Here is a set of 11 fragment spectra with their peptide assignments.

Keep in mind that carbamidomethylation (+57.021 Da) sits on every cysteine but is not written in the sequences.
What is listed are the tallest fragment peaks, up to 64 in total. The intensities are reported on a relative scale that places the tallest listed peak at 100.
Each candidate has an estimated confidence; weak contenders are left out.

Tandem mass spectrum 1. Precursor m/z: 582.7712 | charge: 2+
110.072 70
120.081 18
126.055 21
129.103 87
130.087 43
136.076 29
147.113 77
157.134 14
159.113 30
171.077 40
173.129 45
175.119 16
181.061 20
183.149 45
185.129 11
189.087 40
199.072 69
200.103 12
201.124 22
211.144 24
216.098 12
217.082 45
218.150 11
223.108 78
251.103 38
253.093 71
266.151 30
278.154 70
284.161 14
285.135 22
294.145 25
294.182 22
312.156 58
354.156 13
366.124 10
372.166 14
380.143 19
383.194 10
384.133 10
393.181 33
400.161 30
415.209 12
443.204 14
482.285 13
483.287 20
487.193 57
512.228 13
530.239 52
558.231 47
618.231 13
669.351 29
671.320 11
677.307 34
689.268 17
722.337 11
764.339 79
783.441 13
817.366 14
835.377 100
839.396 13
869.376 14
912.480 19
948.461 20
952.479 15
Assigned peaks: imm H 110.072 | imm F 120.081 | y(1)-H2O 129.103 | y(1)-NH3 130.087 | y(1) 147.113 | int LA-CO 157.134 | int SL-CO 173.129 | int LA 185.129 | a(2) 189.087 | b(2)-H2O 199.072 | int SL 201.124 | b(2) 217.082 | int HD 253.093 | y(2) 278.154 | int FH 285.135 | b(3)-H2O 312.156 | int SFH-H2O 354.156 | int SFH 372.166 | b(4)-H2O 383.194 | int HDM 384.133 | y(3) 393.181 | int FHD 400.161 | int ASFH 443.204 | int SFHD 487.193 | y(4)-H2O 512.228 | y(4) 530.239 | y(5) 677.307 | y(6) 764.339 | y(7)-H2O 817.366 | y(7) 835.377 | b(8)-H2O 869.376 | y(8) 948.461
Proposed peptide: ESLASFHDMK
Match confidence: 99%
Precursor mass error: -0.2 ppm; Backbone bonds with an ion: 8 of 9; Observed mass: 1163.528 Da; Order not shown by the fragments: E1-S2

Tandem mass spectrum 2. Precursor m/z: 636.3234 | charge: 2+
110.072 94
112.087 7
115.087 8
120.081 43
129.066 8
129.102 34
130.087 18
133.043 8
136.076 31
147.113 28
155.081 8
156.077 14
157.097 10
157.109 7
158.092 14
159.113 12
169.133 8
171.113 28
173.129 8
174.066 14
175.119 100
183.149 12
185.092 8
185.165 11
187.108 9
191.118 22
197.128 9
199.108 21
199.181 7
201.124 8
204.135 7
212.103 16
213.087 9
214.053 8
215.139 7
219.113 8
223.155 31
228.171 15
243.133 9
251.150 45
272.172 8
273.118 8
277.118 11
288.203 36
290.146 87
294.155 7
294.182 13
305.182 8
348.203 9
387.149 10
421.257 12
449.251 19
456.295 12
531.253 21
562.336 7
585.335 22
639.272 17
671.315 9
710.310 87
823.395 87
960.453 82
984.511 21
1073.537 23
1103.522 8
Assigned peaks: imm H 110.072 | imm R-NH3 112.087 | imm Y 136.076 | y(1)-H2O 157.109 | y(1)-NH3 158.092 | a(2) 171.113 | y(1) 175.119 | b(2) 199.108 | int LH-CO 223.155 | int LH 251.150 | y(2)-NH3 273.118 | y(2) 290.146 | b(3)-H2O 294.182 | int PLH 348.203 | a(4) 421.257 | b(4) 449.251 | b(5) 562.336 | y(5) 639.272 | y(6) 710.310 | y(7) 823.395 | y(8) 960.453 | y(9) 1073.537
Proposed peptide: TPLHLAAYDDR
Match confidence: 99%
Precursor mass error: +1.3 ppm; Backbone bonds with an ion: 7 of 10; Observed mass: 1270.632 Da; Order not shown by the fragments: T1-P2, A7-D9

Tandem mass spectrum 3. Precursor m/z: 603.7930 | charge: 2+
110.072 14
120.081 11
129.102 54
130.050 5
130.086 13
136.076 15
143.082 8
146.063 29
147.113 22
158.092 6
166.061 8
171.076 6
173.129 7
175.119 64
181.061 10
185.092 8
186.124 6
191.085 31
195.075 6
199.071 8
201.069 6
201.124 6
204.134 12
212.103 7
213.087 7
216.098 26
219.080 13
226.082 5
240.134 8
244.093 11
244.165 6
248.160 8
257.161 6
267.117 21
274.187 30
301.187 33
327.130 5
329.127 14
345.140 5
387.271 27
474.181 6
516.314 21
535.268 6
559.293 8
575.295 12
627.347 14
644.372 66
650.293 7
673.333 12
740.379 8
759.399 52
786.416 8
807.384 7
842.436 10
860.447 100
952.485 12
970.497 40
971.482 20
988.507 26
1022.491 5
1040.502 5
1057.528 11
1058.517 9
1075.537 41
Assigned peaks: y(1)-NH3 158.092 | y(1) 175.119 | a(2) 191.085 | b(2)-H2O 201.069 | int SQ 216.098 | b(2) 219.080 | int DQ 244.093 | y(2)-NH3 257.161 | y(2) 274.187 | int QTD-H2O 327.130 | b(3)-H2O 329.127 | int QTD 345.140 | y(3) 387.271 | int TDQE 474.181 | y(4) 516.314 | y(5)-NH3 627.347 | y(5) 644.372 | y(6) 759.399 | y(7)-H2O 842.436 | y(7) 860.447 | y(8)-H2O 970.497 | y(8)-NH3 971.482 | y(8) 988.507 | y(9)-H2O 1057.528 | y(9)-NH3 1058.517 | y(9) 1075.537
Proposed peptide: MSQTDQEIVR
Match confidence: 99%
Precursor mass error: +0.3 ppm; Backbone bonds with an ion: 9 of 9; Observed mass: 1205.571 Da; Order not shown by the fragments: none

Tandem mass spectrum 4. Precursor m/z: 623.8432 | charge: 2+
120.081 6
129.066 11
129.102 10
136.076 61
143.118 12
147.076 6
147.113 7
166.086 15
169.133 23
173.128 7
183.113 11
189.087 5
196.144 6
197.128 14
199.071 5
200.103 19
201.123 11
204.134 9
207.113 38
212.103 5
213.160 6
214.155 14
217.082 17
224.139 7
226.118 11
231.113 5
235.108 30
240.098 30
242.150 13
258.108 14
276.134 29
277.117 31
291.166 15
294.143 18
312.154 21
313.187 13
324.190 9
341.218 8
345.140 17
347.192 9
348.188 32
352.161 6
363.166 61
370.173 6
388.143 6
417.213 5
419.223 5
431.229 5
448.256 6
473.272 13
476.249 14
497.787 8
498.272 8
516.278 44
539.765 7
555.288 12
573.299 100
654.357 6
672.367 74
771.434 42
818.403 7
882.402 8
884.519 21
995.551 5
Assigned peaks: int AG 129.066 | y(1)-H2O 129.102 | imm Y 136.076 | y(1) 147.113 | int AQ 200.103 | y(2) 204.134 | a(2) 207.113 | int LV 213.160 | int QL-CO 214.155 | int GPA 226.118 | b(2) 235.108 | int QL 242.150 | y(3) 291.166 | int AQL 313.187 | int QLV 341.218 | y(4) 348.188 | b(3) 363.166 | int PAGSG 370.173 | y(5) 419.223 | a(4) 448.256 | b(4) 476.249 | y(11)-H2O^2 497.787 | y(6)-H2O 498.272 | y(6) 516.278 | y(7)-H2O 555.288 | y(7) 573.299 | y(8)-H2O 654.357 | y(8) 672.367 | y(9) 771.434 | y(10) 884.519 | y(11)-NH3 995.551
Proposed peptide: YAQLVVGPAGSGK
Match confidence: 99%
Precursor mass error: +0.1 ppm; Backbone bonds with an ion: 11 of 12; Observed mass: 1245.672 Da; Order not shown by the fragments: Y1-A2

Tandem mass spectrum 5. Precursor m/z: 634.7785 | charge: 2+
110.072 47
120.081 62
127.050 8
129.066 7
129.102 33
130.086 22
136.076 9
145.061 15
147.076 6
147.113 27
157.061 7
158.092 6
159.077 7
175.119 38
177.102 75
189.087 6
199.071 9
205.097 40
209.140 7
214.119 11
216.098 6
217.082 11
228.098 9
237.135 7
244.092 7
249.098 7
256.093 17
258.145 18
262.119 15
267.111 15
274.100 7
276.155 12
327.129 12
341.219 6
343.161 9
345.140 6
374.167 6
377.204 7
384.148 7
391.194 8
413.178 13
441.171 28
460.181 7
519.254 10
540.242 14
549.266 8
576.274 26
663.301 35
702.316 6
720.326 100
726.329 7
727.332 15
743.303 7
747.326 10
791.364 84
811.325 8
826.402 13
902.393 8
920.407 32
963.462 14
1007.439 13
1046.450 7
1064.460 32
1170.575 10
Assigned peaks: imm F 120.081 | int GS-H2O 127.050 | int AG 129.066 | int GS 145.061 | y(1)-NH3 158.092 | int AS 159.077 | y(1) 175.119 | a(2) 177.102 | int SE-CO 189.087 | int SE-H2O 199.071 | b(2) 205.097 | int AGS 216.098 | int SE 217.082 | b(3) 262.119 | int GSEA 345.140 | y(3)-NH3 374.167 | y(3) 391.194 | b(5)-H2O 460.181 | y(5) 519.254 | y(6) 576.274 | y(7) 663.301 | y(8)-H2O 702.316 | y(8) 720.326 | y(9) 791.364 | y(10)-H2O 902.393 | y(10) 920.407 | y(11) 1007.439 | y(12)-H2O 1046.450 | y(12) 1064.460
Proposed peptide: GFGSEAGSGGASER
Match confidence: 99%
Precursor mass error: -0.4 ppm; Backbone bonds with an ion: 10 of 13; From protein: RNA-binding protein 8A (LOC118279860, A0A2H1W6J9); Protein positions: 37-50; Observed mass: 1267.542 Da; Order not shown by the fragments: G1-F2, G10-A11, S12-E13

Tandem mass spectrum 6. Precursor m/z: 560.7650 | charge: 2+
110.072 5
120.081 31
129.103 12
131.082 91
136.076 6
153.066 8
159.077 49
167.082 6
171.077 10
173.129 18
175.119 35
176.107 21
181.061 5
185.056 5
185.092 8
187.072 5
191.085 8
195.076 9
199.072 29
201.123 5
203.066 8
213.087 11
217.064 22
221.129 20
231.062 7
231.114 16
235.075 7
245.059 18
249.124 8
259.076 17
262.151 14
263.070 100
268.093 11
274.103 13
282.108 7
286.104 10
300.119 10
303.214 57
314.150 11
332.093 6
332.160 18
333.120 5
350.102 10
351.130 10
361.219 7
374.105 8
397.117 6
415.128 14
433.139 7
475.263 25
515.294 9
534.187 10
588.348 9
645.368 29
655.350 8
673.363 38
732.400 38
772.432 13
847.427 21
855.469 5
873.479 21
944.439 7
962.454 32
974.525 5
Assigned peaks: a(2) 131.082 | b(2) 159.077 | y(1) 175.119 | y(2) 262.151 | b(3) 274.103 | y(3) 361.219 | y(4) 475.263 | y(5) 588.348 | y(6) 645.368 | y(7) 732.400 | y(8) 847.427 | y(9)-H2O 944.439 | y(9) 962.454
Proposed peptide: SADDSGINVSR
Match confidence: 99%
Precursor mass error: -0.2 ppm; Backbone bonds with an ion: 9 of 10; Observed mass: 1119.515 Da; Order not shown by the fragments: S1-A2

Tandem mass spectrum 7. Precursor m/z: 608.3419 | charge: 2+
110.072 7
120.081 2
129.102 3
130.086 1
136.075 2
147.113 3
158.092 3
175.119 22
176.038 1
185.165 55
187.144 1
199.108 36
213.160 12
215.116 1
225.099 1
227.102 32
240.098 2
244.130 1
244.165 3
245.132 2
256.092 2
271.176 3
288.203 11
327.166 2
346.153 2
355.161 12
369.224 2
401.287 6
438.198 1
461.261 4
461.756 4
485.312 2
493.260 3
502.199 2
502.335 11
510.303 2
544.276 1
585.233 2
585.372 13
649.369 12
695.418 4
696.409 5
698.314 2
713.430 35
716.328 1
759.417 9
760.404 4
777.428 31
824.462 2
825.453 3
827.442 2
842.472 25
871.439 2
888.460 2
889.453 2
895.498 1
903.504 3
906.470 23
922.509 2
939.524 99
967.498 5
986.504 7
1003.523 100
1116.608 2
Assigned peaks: y(1)-NH3 158.092 | y(1) 175.119 | a(2) 185.165 | int PE-CO 199.108 | b(2) 213.160 | int PE 227.102 | y(2)-NH3 271.176 | y(2) 288.203 | int PEQ 355.161 | y(3) 401.287 | y(4)-NH3 485.312 | y(8)-H2O^2 493.260 | int PEQM(ox) 502.199 | y(4) 502.335 | y(5)-CH4SO 585.372 | y(5) 649.369 | y(6)-CH4SO 713.430 | int PEQM(ox)TI 716.328 | y(6)-H2O 759.417 | y(6)-NH3 760.404 | y(6) 777.428 | y(7)-CH4SO 842.472 | y(7)-H2O 888.460 | y(7)-NH3 889.453 | y(7) 906.470 | y(8)-CH4SO 939.524 | y(8)-NH3 986.504 | y(8) 1003.523 | y(9) 1116.608
Proposed peptide: VLPEQM(ox)TILR
Match confidence: 99%
Precursor mass error: -0.0 ppm; Backbone bonds with an ion: 9 of 9; From protein: Piwi-like protein Siwi (LOC118265711, A0A2H1VJ96); Protein positions: 118-127; Observed mass: 1214.669 Da; Order not shown by the fragments: none

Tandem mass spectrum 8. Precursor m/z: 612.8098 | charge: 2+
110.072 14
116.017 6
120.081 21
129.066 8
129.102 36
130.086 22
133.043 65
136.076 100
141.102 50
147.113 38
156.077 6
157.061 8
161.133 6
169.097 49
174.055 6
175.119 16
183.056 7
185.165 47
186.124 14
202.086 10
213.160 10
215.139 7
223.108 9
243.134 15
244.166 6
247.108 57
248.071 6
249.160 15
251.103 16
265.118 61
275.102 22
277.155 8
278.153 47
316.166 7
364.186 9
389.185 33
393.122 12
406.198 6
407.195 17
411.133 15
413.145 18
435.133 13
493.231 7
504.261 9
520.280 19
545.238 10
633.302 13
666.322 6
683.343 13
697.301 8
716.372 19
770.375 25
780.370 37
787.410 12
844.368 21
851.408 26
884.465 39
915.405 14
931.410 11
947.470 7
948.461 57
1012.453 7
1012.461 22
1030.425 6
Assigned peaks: imm F 120.081 | y(1) 175.119 | a(2) 185.165 | b(2) 213.160 | y(4)-CH4SO 504.261 | y(5)-CH4SO 633.302 | y(5) 697.301 | y(6)-CH4SO 780.370 | y(6) 844.368 | y(7)-CH4SO 851.408 | y(7) 915.405 | y(8)-CH4SO 948.461 | y(8) 1012.461
Proposed peptide: VIPAFEM(ox)VM(ox)R
Match confidence: 90%
Precursor mass error: +0.6 ppm; Backbone bonds with an ion: 5 of 9; Observed mass: 1223.605 Da; Order not shown by the fragments: V1-I2, E6-M9

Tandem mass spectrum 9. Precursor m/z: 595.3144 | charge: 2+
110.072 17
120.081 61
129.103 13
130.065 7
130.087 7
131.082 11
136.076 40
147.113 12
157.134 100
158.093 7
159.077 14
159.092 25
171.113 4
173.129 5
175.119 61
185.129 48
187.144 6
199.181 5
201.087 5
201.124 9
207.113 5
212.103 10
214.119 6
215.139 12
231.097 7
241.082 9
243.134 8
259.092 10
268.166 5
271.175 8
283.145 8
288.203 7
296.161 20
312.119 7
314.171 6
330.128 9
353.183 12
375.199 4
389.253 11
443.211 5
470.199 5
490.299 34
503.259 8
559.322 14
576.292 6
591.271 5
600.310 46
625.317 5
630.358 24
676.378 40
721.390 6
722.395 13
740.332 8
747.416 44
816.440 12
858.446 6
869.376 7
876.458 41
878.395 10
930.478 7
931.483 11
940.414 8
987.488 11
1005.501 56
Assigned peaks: a(2) 157.134 | y(1)-NH3 158.093 | imm W 159.092 | y(1) 175.119 | b(2) 185.129 | int TL-CO 187.144 | int EA 201.087 | int TL 215.139 | int EE-CO 231.097 | int EE-H2O 241.082 | int LE 243.134 | int EE 259.092 | y(2)-NH3 271.175 | y(2) 288.203 | b(3)-H2O 296.161 | int EEA-H2O 312.119 | b(3) 314.171 | int EEA 330.128 | y(3) 389.253 | b(4) 443.211 | y(4) 490.299 | y(8)^2 503.259 | y(5) 676.378 | y(6) 747.416 | y(7)-H2O 858.446 | y(7) 876.458 | y(8)-H2O 987.488 | y(8) 1005.501
Proposed peptide: ALEEAWTTLR
Match confidence: 99%
Precursor mass error: +0.3 ppm; Backbone bonds with an ion: 8 of 9; Observed mass: 1188.614 Da; Order not shown by the fragments: A1-L2

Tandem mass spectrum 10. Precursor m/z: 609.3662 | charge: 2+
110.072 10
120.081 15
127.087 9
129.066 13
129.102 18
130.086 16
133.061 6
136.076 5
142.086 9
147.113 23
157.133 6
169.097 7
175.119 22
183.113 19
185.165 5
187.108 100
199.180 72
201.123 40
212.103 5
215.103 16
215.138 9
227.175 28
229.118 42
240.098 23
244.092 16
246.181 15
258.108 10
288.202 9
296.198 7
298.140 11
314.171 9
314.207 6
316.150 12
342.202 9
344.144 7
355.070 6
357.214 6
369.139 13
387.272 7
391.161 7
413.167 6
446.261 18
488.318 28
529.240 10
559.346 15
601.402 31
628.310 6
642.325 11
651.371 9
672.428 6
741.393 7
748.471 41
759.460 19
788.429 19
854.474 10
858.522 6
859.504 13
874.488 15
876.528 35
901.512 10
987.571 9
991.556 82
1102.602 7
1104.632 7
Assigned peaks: imm F 120.081 | y(1) 175.119 | a(2) 199.180 | b(2) 227.175 | y(2) 288.202 | a(3) 314.207 | b(3) 342.202 | y(3) 387.272 | int DQF 391.161 | y(4) 488.318 | y(5) 601.402 | y(6) 748.471 | y(7)-H2O 858.522 | y(7)-NH3 859.504 | y(7) 876.528 | y(8) 991.556 | y(9) 1104.632
Proposed peptide: LLDQFLTVLR
Match confidence: 99%
Precursor mass error: -0.1 ppm; Backbone bonds with an ion: 9 of 9; Observed mass: 1216.718 Da; Order not shown by the fragments: none

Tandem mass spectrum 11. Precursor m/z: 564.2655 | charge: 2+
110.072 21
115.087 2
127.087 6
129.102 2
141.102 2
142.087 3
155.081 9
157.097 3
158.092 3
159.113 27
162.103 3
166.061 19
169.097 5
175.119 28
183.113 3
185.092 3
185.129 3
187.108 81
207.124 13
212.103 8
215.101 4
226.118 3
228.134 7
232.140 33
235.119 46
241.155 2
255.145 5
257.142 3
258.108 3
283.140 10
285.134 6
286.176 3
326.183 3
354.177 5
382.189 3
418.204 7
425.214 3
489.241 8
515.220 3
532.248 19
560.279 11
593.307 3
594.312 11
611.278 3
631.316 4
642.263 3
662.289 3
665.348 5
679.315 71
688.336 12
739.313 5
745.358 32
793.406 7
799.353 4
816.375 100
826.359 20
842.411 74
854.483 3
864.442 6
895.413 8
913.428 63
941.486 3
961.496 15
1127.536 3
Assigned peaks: imm H 110.072 | y(1)-NH3 158.092 | y(1) 175.119 | a(2) 187.108 | int PH-CO 207.124 | b(2) 215.101 | int PH 235.119 | int HF-CO 257.142 | int HF 285.134 | int PHF 382.189 | y(3) 418.204 | y(4)-NH3 515.220 | y(4) 532.248 | y(5)-NH3 662.289 | y(5) 679.315 | int PHFNQD 739.313 | y(6)-NH3 799.353 | y(6) 816.375 | y(7)-H2O 895.413 | y(7) 913.428
Proposed peptide: DVPHFNQDR
Match confidence: 99%
Precursor mass error: +0.8 ppm; Backbone bonds with an ion: 6 of 8; Observed mass: 1126.516 Da; Order not shown by the fragments: D1-V2, Q7-D8

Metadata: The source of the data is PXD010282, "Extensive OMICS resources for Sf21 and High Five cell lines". Species listed for the study: Spodoptera frugiperda and Trichoplusia ni. enzyme=trypsin. Fragment m/z values are singly charged equivalents where a charge could be assigned, and as recorded otherwise.